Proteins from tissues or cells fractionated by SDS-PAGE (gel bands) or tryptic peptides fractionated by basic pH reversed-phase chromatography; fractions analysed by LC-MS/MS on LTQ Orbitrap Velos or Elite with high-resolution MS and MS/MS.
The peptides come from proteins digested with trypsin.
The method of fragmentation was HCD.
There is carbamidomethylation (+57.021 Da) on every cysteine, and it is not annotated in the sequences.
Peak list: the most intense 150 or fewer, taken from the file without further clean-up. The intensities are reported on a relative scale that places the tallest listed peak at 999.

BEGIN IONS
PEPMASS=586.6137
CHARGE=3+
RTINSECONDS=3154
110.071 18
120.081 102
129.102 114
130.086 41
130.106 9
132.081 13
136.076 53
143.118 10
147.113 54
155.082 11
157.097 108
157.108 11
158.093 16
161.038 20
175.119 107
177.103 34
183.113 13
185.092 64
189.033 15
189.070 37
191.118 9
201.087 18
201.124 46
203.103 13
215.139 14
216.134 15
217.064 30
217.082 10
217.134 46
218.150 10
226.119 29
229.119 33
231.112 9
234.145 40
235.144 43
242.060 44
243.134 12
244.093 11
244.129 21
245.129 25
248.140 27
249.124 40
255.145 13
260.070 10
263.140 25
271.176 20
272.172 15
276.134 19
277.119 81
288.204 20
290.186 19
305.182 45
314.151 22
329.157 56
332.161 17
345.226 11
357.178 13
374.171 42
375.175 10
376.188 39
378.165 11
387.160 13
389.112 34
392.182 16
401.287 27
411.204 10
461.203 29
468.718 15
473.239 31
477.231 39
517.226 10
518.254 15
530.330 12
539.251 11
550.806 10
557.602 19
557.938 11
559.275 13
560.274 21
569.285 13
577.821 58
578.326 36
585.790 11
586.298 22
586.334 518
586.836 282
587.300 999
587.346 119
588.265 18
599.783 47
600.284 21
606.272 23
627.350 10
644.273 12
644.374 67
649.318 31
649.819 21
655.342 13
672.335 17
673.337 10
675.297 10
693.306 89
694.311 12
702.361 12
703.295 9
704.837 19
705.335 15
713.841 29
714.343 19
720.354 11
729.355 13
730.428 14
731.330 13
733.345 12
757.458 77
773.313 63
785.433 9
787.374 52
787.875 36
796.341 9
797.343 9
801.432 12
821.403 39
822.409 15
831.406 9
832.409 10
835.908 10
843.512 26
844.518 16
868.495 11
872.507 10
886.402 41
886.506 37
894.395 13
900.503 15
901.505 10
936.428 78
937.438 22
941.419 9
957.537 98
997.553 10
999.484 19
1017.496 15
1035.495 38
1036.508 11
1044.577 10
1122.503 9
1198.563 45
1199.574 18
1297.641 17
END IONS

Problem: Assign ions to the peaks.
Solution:
  147.113 y1
  234.145 y2
  305.182 y3
  477.231 y5
  606.272 y6
  693.306 y7
  821.403 y8
  411.204 y8++
  936.428 y9
  468.718 y9++
  1035.495 y10
  518.254 y10++
  1198.563 y11
  599.783 y11++
  649.318 y12++
  713.841 y13++
  787.374 y14++
  835.908 y15++
  557.602 y15+++
  185.092 b2
  332.161 b3
  461.203 b4
  560.274 b5
  129.102 y1-H2O
  130.086 y1-NH3
  216.134 y2-H2O
  588.265 y6-H2O
  675.297 y7-H2O
  704.837 y13-H2O++
  314.151 b3-H2O
  157.097 a2
  244.093 int. GDA
  374.171 int. PFE
  376.188 int. FEV
  378.165 int. YVD
  392.182 int. EVY
  473.239 int. PFEV
  539.251 int. FEVY
  120.081 Imm-F
  136.076 Imm-Y
  130.106 y1-H2O isotope
  375.175 int. PFE isotope
  557.938 y15+++ isotope
  600.284 y11++ isotope
  649.819 y12++ isotope
  694.311 y7 isotope
  705.335 y13-H2O++ isotope
  714.343 y13++ isotope
  787.875 y14++ isotope
  822.409 y8 isotope
  937.438 y9 isotope
  1036.508 y10 isotope
  1199.574 y11 isotope

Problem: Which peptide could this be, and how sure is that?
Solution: SPFEVYVDKSQ[+0.9840]GDASK [99%]